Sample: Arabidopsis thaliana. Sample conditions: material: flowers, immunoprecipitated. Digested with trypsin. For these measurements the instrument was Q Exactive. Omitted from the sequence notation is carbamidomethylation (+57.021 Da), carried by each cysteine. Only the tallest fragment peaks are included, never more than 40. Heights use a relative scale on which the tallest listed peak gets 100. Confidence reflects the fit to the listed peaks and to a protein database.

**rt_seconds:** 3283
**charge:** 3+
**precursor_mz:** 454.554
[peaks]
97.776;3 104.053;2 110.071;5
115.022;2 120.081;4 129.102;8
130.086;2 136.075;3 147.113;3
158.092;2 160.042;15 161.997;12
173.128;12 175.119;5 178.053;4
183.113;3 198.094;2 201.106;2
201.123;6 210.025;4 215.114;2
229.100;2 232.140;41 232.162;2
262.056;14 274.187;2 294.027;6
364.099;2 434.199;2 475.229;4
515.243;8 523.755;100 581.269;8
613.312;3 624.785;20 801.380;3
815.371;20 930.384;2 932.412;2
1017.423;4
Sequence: LSDPMIRDSDGR
ID confidence: 0.99
Close rivals: nothing close
Molecular formula: C54H92N18O21S; Explained intensity: 65%; Backbone bonds with an ion: 7 of 11; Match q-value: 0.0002; Neutral mass: 1360.640 Da; Order not fixed by the main ion series: M5-D8, S9-D10
Marked peaks: 104.053 imm. M, 158.092 y(1)-NH3, 173.128 a(2), 175.119 y(1), 183.113 b(2)-H2O, 201.106 int PM-CO, 201.123 b(2), 215.114 y(2)-NH3, 229.100 int PM, 232.140 y(2), 434.199 y(4), 475.229 y(8)++, 515.243 y(9)-NH3++, 523.755 y(9)++, 581.269 y(10)++, 613.312 int PMIRD, 624.785 y(11)++, 801.380 y(7)-NH3